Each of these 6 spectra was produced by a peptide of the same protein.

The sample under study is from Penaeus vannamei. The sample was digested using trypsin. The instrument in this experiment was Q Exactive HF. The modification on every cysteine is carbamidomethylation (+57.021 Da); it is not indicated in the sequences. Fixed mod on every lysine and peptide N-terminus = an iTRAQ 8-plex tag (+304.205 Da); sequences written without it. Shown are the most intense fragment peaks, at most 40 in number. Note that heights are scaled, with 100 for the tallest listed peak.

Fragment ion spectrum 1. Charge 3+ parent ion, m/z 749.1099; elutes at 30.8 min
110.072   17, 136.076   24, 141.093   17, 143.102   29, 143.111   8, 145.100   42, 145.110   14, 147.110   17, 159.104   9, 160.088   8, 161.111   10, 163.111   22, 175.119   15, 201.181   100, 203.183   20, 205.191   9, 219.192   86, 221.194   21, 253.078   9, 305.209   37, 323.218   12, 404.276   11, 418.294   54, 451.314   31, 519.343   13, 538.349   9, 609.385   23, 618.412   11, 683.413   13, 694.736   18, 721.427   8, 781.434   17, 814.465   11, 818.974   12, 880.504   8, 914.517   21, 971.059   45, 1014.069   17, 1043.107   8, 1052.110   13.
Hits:
1. ITVGEKEVGDASK (confidence 99%)
Interpreted peaks: [(418.294, "b(1)"), (451.314, "y(1)"), (609.385, "y(3)"), (914.517, "y(12) 2+"), (781.434, "y(5)"), (683.413, "b(7) 2+"), (519.343, "b(2)"), (818.974, "b(10) 2+"), (814.465, "y(10) 2+"), (618.412, "b(3)"), (538.349, "y(2)"), (721.427, "y(8) 2+"), (880.504, "y(6)")]

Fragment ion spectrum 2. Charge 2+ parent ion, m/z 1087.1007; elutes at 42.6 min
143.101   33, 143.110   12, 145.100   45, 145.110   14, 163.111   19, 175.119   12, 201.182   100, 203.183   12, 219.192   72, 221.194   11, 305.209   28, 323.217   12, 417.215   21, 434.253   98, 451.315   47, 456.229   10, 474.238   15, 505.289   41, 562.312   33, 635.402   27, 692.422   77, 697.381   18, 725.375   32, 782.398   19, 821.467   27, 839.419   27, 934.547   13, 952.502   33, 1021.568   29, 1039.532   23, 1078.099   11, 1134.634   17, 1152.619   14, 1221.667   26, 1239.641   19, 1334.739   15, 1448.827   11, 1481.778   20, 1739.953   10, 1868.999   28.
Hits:
1. EAGYGGLSLSIEGPSK (confidence 99%)
Interpreted peaks: [(434.253, "b(1)"), (692.422, "y(4)"), (451.315, "y(1)"), (505.289, "b(2)"), (952.502, "b(7)"), (562.312, "b(3)"), (725.375, "b(4)"), (1021.568, "y(7)"), (305.209, "whole tag"), (821.467, "y(5)"), (635.402, "y(3)"), (839.419, "b(6)"), (1039.532, "b(8)"), (1481.778, "b(12)"), (1239.641, "b(10)"), (782.398, "b(5)"), (697.381, "a(4)"), (1334.739, "b(11)-H2O"), (1152.619, "b(9)"), (934.547, "y(6)"), (1078.099, "parent-H2O 2+"), (1448.827, "y(12)"), (1739.953, "y(15)")]

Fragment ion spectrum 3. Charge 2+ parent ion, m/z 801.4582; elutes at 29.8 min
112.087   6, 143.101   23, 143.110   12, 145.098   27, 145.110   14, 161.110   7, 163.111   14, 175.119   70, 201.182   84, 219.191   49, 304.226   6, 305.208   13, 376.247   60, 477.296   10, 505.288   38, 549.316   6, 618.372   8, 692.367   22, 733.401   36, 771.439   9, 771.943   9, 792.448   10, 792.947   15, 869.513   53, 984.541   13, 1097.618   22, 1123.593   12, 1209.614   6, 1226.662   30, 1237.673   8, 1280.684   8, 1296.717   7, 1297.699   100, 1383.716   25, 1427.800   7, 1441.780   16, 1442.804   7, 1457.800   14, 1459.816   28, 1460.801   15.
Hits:
1. AEIDFKDR (confidence 98%)
Interpreted peaks: [(175.119, "y(1)"), (376.247, "b(1)"), (869.513, "y(4)"), (505.288, "b(2)"), (733.401, "b(4)"), (1226.662, "y(7)"), (1097.618, "y(6)"), (792.947, "parent-NH3 2+"), (984.541, "y(5)"), (792.448, "parent-H2O 2+"), (477.296, "a(2)"), (618.372, "b(3)"), (1427.800, "b(7)"), (549.316, "y(6) 2+"), (112.087, "Imm-R-NH3")]

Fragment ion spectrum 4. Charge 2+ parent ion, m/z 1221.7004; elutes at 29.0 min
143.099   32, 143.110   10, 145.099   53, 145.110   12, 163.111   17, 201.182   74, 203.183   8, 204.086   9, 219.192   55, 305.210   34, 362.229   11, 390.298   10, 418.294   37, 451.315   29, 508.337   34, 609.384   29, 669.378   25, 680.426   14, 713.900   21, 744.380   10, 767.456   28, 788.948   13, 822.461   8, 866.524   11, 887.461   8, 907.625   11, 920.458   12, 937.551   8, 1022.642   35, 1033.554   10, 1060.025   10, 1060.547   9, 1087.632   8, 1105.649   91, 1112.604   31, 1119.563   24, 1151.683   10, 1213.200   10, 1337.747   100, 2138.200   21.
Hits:
1. IGKDEADPAAVSATGK (confidence 99%)
Interpreted peaks: [(1337.747, "b(7)"), (1105.649, "y(9)"), (418.294, "b(1)"), (1022.642, "b(4)"), (305.210, "whole tag"), (508.337, "y(2)"), (609.384, "y(3)"), (451.315, "y(1)"), (767.456, "y(5)"), (680.426, "y(4)"), (788.948, "b(10) 2+"), (866.524, "y(6)"), (907.625, "b(3)"), (390.298, "a(1)"), (1151.683, "b(5)"), (1213.200, "parent-NH3 2+"), (1087.632, "y(9)-H2O"), (937.551, "y(7)")]

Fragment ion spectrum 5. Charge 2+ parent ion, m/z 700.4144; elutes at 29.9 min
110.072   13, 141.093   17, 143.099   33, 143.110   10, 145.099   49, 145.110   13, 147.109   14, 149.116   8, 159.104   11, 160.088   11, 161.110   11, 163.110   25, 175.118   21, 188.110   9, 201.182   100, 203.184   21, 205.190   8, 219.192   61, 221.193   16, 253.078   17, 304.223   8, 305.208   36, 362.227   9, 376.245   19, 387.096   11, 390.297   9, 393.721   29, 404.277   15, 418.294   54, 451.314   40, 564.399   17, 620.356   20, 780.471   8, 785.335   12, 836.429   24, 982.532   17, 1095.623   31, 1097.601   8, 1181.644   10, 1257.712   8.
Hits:
1. ISDTDIK (confidence 95%)
Interpreted peaks: [(418.294, "b(1)"), (451.314, "y(1)"), (836.429, "b(5)"), (620.356, "b(3)"), (982.532, "y(6)"), (564.399, "y(2)"), (390.297, "a(1)"), (780.471, "y(4)")]

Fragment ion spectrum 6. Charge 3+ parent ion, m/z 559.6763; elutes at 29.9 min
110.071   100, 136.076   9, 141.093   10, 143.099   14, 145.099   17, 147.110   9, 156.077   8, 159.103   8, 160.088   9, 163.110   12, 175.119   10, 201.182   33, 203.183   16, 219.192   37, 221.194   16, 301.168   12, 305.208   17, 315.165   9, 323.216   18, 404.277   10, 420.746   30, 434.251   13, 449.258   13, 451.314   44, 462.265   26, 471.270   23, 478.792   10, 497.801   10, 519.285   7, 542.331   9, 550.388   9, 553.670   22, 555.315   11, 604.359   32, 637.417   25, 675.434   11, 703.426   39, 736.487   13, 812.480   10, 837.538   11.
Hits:
1. ELGVHTVSVK (confidence 99%)
Interpreted peaks: [(110.071, "Imm-H"), (451.314, "y(1)"), (703.426, "b(4)"), (604.359, "b(3)"), (420.746, "b(5) 2+"), (462.265, "b(6)-H2O 2+"), (637.417, "y(3)"), (471.270, "b(6) 2+"), (553.670, "parent-H2O 3+"), (736.487, "y(4)"), (434.251, "b(1)"), (675.434, "a(4)"), (555.315, "b(8)-H2O 2+"), (837.538, "y(5)"), (478.792, "y(6)-H2O 2+"), (550.388, "y(2)")]

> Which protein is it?
Putative filamin-A isoform X4 (C7M84_021889, A0A3R7Q393).

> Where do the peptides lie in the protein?
ISDTDIK (246-252), ITVGEKEVGDASK (308-320), EAGYGGLSLSIEGPSK (345-360), ELGVHTVSVK (479-488), AEIDFKDR (554-561), IGKDEADPAAVSATGK (697-712).

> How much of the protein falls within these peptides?
The coverage comes to 70 of 923 residues, or 8%.